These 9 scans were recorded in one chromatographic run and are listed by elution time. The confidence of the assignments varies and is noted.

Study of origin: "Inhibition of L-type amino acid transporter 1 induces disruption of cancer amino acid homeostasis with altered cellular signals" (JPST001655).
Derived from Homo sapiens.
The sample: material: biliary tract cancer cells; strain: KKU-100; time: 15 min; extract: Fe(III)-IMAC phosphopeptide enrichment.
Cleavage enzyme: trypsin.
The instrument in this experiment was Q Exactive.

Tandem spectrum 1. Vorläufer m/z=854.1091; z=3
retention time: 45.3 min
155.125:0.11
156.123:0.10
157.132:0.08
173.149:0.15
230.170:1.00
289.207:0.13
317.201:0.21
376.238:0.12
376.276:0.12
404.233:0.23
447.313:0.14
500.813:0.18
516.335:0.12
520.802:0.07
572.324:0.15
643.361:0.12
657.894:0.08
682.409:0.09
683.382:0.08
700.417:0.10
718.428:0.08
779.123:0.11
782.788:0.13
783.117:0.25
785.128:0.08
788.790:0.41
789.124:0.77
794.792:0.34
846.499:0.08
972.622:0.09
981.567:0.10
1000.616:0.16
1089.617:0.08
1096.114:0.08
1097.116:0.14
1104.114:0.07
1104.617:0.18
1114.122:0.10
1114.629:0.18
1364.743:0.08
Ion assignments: 230.170 = tag ion; 289.207 = a1; 317.201 = b1; 376.238 = a2; 376.276 = y1; 404.233 = b2; 447.313 = y2; 500.813 = b6++; 516.335 = y3-H3PO4; 520.802 = y8-H3PO4++; 572.324 = b4; 643.361 = b5; 700.417 = y5-H3PO4; 972.622 = a6; 1000.616 = b6
Proposed peptide: (+229.16)-SSPAAK(+229.16)PGST(+79.97)PSRPSS(+79.97)AK(+229.16) (confidence 35%) or (+229.16)-SSPAAK(+229.16)PGST(+79.97)PS(+79.97)RPSSAK(+229.16) (confidence 25%) or (+229.16)-SSPAAK(+229.16)PGS(+79.97)TPSRPSS(+79.97)AK(+229.16) (confidence 15%) or (+229.16)-SSPAAK(+229.16)PGS(+79.97)TPS(+79.97)RPSSAK(+229.16) (confidence 15%)
The site of the modification is ambiguous.
Measured neutral mass: 2559.305 Da

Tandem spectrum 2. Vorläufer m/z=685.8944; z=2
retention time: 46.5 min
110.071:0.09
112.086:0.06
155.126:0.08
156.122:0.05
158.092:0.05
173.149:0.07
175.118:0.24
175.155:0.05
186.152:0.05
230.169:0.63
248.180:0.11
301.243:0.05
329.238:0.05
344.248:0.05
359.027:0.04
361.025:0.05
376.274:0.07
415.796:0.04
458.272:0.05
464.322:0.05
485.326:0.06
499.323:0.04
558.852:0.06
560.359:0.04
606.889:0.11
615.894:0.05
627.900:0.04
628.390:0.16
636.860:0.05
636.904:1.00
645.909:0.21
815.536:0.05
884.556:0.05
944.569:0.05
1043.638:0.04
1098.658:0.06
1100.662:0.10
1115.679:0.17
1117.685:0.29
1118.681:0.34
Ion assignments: 112.086 = R-NH3 immonium; 158.092 = y1-NH3; 175.118 = y1; 230.169 = tag ion; 301.243 = a1; 329.238 = b1; 458.272 = y4-H3PO4; 499.323 = b5-H3PO4++; 636.904 = precursor-H3PO4++; 815.536 = b3; 884.556 = b4-H3PO4; 944.569 = y6-H3PO4
Proposed peptide: (+229.16)-VK(+229.16)ES(+79.97)ITR (confidence 80%) or (+229.16)-VK(+229.16)ESIT(+79.97)R (confidence 20%)
The site of the modification is ambiguous.
Measured neutral mass: 1369.774 Da

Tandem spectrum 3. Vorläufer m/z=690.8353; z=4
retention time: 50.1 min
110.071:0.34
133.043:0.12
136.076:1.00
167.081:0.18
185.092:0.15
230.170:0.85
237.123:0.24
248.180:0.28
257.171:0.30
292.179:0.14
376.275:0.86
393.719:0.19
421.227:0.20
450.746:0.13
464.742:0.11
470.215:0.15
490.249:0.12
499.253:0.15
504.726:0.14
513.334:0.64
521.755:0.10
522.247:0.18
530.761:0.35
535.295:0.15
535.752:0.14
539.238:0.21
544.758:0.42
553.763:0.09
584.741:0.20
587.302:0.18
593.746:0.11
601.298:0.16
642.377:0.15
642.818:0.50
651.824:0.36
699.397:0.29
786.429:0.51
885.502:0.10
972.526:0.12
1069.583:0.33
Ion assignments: 110.071 = H immonium; 133.043 = C(cam) immonium; 136.076 = Y immonium; 167.081 = internal PS-H2O; 185.092 = internal PS; 230.170 = tag ion; 257.171 = y2++; 292.179 = b4-H3PO4++; 376.275 = y1; 393.719 = y5++; 421.227 = b7-H3PO4++; 464.742 = b8-H3PO4++; 470.215 = b7++; 504.726 = b8-H2O++; 513.334 = y2; 535.295 = y8++; 544.758 = b9-H3PO4++; 584.741 = b9-H2O++; 593.746 = b9++; 601.298 = b10-H3PO4++; 642.377 = y3; 651.824 = b11-H3PO4++; 699.397 = y4; 786.429 = y5; 885.502 = y6; 972.526 = y7; 1069.583 = y8
Proposed peptide: (+229.16)-RAGS(+79.97)SGNSC(+57.02)ITYQPSVSGEHK(+229.16) (confidence 90%) or (+229.16)-RAGSS(+79.97)GNSC(+57.02)ITYQPSVSGEHK(+229.16) (confidence 10%)
The site of the modification is ambiguous.
Modified residues: a TMT 6/10/11-plex tag on the N-terminus, phosphorylation on S4, carbamidomethylation on C9 and a TMT 6/10/11-plex tag on K21; Measured neutral mass: 2759.312 Da; Order taken from the database: R1-N7, S8-C9, I10-Q13

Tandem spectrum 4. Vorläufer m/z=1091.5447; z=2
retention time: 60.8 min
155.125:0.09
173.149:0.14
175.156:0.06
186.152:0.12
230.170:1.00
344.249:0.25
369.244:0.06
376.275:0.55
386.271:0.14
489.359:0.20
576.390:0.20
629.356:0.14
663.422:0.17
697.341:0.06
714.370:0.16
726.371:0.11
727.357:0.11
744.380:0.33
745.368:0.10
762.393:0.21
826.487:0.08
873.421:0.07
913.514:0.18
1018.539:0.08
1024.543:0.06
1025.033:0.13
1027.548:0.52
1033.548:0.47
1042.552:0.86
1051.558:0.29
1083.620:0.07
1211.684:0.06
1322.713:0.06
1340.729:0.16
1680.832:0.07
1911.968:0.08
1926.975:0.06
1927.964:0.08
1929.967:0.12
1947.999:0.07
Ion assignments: 230.170 = tag ion; 376.275 = y1; 386.271 = b1; 489.359 = y2; 576.390 = y3; 629.356 = b4-H3PO4; 663.422 = y4; 744.380 = b5-H3PO4; 826.487 = y5; 873.421 = b6-H3PO4; 913.514 = y6; 1042.552 = precursor-H3PO4++; 1083.620 = y8; 1211.684 = y9; 1322.713 = y10-H2O; 1340.729 = y10
Proposed peptide: (+229.16)-RSSS(+79.97)DEQGLSYSSLK(+229.16) (confidence 55%) or (+229.16)-RSS(+79.97)SDEQGLSYSSLK(+229.16) (confidence 20%) or (+229.16)-RS(+79.97)SSDEQGLSYSSLK(+229.16) (confidence 20%)
The site of the modification is ambiguous.
Measured neutral mass: 2181.075 Da

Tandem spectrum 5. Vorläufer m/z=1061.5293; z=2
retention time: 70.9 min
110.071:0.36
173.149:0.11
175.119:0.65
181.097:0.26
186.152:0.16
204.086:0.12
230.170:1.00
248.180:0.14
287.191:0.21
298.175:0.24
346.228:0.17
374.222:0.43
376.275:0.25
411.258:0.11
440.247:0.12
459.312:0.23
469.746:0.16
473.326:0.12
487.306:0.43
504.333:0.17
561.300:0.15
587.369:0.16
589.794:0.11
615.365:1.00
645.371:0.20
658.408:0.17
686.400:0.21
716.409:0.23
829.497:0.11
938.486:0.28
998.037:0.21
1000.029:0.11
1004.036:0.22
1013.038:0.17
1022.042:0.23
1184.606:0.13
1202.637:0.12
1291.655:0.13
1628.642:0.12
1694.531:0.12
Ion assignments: 110.071 = H immonium; 175.119 = y1; 230.170 = tag ion; 287.191 = b1; 298.175 = internal PTV; 346.228 = a2; 374.222 = b2; 411.258 = internal LPTV; 459.312 = a3; 487.306 = b3; 587.369 = a4; 615.365 = b4; 658.408 = a5; 686.400 = b5; 716.409 = y6; 829.497 = y7; 938.486 = b7
Proposed peptide: (+229.16)-GSLQAHDTSS(+79.97)LPTVIMR (confidence 40%) or (+229.16)-GSLQAHDT(+79.97)SSLPTVIMR (confidence 30%) or (+229.16)-GSLQAHDTS(+79.97)SLPTVIMR (confidence 30%)
The site of the modification is ambiguous.
Measured neutral mass: 2121.044 Da

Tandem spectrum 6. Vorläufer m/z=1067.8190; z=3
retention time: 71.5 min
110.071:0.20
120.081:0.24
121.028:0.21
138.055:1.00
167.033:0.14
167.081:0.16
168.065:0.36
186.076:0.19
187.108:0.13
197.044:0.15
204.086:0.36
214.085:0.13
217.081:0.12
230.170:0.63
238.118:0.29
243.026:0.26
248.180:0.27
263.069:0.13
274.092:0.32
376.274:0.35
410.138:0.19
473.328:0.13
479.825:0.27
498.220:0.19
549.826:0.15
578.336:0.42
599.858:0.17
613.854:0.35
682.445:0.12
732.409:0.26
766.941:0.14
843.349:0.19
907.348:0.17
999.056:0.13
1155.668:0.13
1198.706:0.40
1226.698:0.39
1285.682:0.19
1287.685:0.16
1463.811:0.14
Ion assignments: 120.081 = F immonium; 230.170 = tag ion; 410.138 = internal FM(+15.99)D; 498.220 = internal PPSSE; 549.826 = b9++; 578.336 = b10++; 613.854 = b11++; 682.445 = b4-NH3; 732.409 = b14-H3PO4++; 1155.668 = b10; 1198.706 = a11; 1226.698 = b11; 1463.811 = b14-H3PO4
Proposed peptide: (+229.16)-RLLSPAGSSGAPAS(+79.97)PAC(+57.02)SSPPSSEFM(+15.99)DVN (confidence 50%)
Measured neutral mass: 3200.435 Da

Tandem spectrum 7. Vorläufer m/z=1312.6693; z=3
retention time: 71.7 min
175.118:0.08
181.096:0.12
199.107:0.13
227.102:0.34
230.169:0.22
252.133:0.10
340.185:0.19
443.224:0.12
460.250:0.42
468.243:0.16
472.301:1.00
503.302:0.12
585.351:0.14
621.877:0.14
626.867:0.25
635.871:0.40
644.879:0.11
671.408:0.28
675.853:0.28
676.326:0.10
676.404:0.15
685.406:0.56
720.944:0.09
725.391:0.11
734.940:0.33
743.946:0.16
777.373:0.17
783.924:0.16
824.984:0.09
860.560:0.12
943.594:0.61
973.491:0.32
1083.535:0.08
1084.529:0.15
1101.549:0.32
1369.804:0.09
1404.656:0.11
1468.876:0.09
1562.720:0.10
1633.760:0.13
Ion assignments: 175.118 = y1; 181.096 = internal PT-H2O; 199.107 = internal PT; 227.102 = internal PE; 230.169 = tag ion; 340.185 = internal PEL; 443.224 = y4-NH3; 460.250 = y4; 468.243 = internal PELQ; 472.301 = b5-H3PO4++; 503.302 = b3; 585.351 = b7-H3PO4++; 635.871 = b8-H3PO4++; 675.853 = b8-H2O++; 676.326 = y6; 685.406 = b9-H3PO4++; 725.391 = b9-H2O++; 734.940 = b10-H3PO4++; 777.373 = y7; 783.924 = b10++; 860.560 = b4; 943.594 = b5-H3PO4; 973.491 = y9; 1083.535 = y10-H2O; 1084.529 = y10-NH3; 1101.549 = y10; 1369.804 = b9-H3PO4; 1404.656 = y13; 1468.876 = b10-H3PO4; 1562.720 = y15; 1633.760 = y16
Proposed peptide: (+229.16)-SSVK(+229.16)T(+79.97)PETVVPTAPELQASASTDQPVTSEPTSR (confidence 99%)
Modified residues: a TMT 6/10/11-plex tag on the N-terminus, a TMT 6/10/11-plex tag on K4 and phosphorylation on T5; Measured neutral mass: 3934.986 Da; Order taken from the database: S1-V3, T5-V10, P11-Q17, S19-A20, S21-D23, P25-V26, S28-E29, P30-S32

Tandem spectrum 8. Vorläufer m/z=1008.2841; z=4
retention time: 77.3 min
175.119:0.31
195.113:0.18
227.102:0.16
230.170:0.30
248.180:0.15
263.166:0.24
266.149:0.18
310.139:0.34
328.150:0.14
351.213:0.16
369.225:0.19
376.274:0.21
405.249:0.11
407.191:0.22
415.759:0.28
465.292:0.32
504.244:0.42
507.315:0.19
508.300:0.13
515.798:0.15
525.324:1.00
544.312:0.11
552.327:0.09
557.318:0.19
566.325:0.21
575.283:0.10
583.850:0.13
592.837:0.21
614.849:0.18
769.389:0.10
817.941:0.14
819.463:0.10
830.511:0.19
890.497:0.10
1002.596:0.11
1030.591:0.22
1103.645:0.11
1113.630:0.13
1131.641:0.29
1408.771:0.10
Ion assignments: 175.119 = y1; 195.113 = internal PP; 227.102 = internal PE; 230.170 = tag ion; 263.166 = y4++; 266.149 = internal PPA; 310.139 = internal PPD; 328.150 = internal ETP; 351.213 = internal PPR; 405.249 = internal PPPL; 407.191 = internal PPPD; 415.759 = b3++; 504.244 = internal PPPPD; 507.315 = y4-H2O; 508.300 = y4-NH3; 515.798 = b5++; 525.324 = y4; 557.318 = b6-H2O++; 566.325 = b6++; 575.283 = internal PPDPPA; 614.849 = b7++; 817.941 = b11++; 830.511 = b3; 1002.596 = a5; 1030.591 = b5; 1103.645 = a6; 1113.630 = b6-H2O; 1131.641 = b6; 1408.771 = y13-H3PO4
Proposed peptide: (+229.16)-K(+229.16)QDAETPPPPDPPAPETLLAPPPLPST(+79.97)PDPPRR (confidence 60%) or (+229.16)-K(+229.16)QDAETPPPPDPPAPETLLAPPPLPS(+79.97)TPDPPRR (confidence 30%)
The site of the modification is ambiguous.
Measured neutral mass: 4029.107 Da

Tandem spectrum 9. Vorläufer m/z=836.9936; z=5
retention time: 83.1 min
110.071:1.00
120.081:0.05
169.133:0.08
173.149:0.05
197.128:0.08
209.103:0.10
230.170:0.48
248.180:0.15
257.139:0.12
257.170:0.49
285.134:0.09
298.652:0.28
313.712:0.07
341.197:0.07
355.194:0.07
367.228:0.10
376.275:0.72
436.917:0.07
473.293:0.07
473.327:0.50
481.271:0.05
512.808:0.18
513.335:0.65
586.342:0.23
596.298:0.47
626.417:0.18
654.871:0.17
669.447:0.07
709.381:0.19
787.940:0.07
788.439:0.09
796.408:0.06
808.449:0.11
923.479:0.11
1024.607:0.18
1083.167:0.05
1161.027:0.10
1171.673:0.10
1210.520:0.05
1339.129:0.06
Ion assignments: 110.071 = H immonium; 120.081 = F immonium; 209.103 = internal AH; 230.170 = tag ion; 257.139 = internal HF-CO; 257.170 = y2++; 285.134 = internal HF; 298.652 = b3++; 313.712 = y3++; 355.194 = b4++; 367.228 = b1; 376.275 = y1; 436.917 = y11+++; 481.271 = b2; 512.808 = y9++; 513.335 = y2; 586.342 = y10++; 596.298 = b3; 626.417 = y3; 654.871 = y11++; 709.381 = b4; 808.449 = b5; 923.479 = b6; 1024.607 = y9; 1171.673 = y10
Proposed peptide: (+229.16)-HNDIVDS(+79.97)DSDAEDRGTLS(+79.97)AELTAAHFGGGGGLLHK(+229.16) (confidence 15%) or (+229.16)-HNDIVDS(+79.97)DS(+79.97)DAEDRGTLSAELTAAHFGGGGGLLHK(+229.16) (confidence 15%) or (+229.16)-HNDIVDSDS(+79.97)DAEDRGTLS(+79.97)AELTAAHFGGGGGLLHK(+229.16) (confidence 10%) or (+229.16)-HNDIVDS(+79.97)DSDAEDRGTLSAELT(+79.97)AAHFGGGGGLLHK(+229.16) (confidence 10%)
The site of the modification is ambiguous.
Measured neutral mass: 4179.932 Da